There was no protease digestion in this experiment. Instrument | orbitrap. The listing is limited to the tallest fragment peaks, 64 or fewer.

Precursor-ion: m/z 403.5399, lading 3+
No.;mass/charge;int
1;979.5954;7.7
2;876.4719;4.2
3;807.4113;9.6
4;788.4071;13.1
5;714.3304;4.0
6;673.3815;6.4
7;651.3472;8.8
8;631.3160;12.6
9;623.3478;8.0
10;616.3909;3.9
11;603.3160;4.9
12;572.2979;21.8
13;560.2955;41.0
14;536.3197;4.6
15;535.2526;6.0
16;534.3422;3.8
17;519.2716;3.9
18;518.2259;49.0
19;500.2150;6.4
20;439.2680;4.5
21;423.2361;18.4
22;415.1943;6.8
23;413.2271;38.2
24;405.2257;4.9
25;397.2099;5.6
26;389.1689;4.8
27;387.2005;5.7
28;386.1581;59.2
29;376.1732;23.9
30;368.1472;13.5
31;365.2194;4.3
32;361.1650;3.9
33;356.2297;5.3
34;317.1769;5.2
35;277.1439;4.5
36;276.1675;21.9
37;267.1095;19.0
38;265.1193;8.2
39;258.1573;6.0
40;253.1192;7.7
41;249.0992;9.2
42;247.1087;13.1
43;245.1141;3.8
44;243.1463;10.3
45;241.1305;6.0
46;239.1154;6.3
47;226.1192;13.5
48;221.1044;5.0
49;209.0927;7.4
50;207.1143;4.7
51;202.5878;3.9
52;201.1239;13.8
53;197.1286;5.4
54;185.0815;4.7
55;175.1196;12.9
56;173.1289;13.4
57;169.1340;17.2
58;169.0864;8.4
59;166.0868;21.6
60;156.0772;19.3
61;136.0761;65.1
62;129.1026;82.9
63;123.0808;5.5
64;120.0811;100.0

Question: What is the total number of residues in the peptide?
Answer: 9 residues long.

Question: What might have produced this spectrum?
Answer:
1. EYKDIFTRH 0.99

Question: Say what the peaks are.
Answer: 120.0811 [F immonium] | 136.0761 [Y immonium] | 156.0772 [y1] | 207.1143 [y3^2] | 265.1193 [a2] | 405.2257 [int(FTR)] | 413.2271 [y3] | 518.2259 [b4-18] | 560.2955 [y4] | 631.3160 [b5-18] | 673.3815 [y5] | 788.4071 [y6]

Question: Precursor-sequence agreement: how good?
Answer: A theoretical m/z of 403.5401 puts the error at -0.6 ppm.

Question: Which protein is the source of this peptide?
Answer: Diacylglycerol kinase delta (DGKD, Q16760), residues 1161 to 1169.

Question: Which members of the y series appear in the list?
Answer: y1, y3, y4, y5 and y6.